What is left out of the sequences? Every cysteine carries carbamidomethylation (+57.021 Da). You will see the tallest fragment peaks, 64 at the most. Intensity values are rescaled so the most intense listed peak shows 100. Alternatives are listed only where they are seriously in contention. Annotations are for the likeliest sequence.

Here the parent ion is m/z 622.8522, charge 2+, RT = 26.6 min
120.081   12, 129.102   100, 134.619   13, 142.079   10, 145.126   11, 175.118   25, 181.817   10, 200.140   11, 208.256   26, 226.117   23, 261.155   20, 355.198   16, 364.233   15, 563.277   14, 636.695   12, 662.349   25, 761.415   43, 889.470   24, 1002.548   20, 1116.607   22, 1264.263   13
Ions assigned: [(175.118, "y_1"), (226.117, "b_2-NH3"), (563.277, "y_5"), (662.349, "y_6"), (761.415, "y_7"), (889.470, "y_8"), (1002.548, "y_9"), (1116.607, "y_10")]
Matches:
1. KNLQVVETSAR [near certain]
PTMs: none | Molecular formula: C52H93N17O18 | Monoisotopic mass: 1243.6884 Da | Mass error: +1.1 ppm | Intensity explained: 42% | Cleavages seen: 7 of 10 | Measured neutral mass: 1243.690 Da | Order not fixed by the main ion series: E7-A10

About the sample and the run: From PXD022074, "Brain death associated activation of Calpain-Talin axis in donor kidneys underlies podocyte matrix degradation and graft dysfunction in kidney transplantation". organism=Homo sapiens. Recorded for this sample: run type: fraction series; material: kidney cortex biopsy, pooled; fraction: gel slice 05. The sample was digested using trypsin. Measured on Q Exactive HF.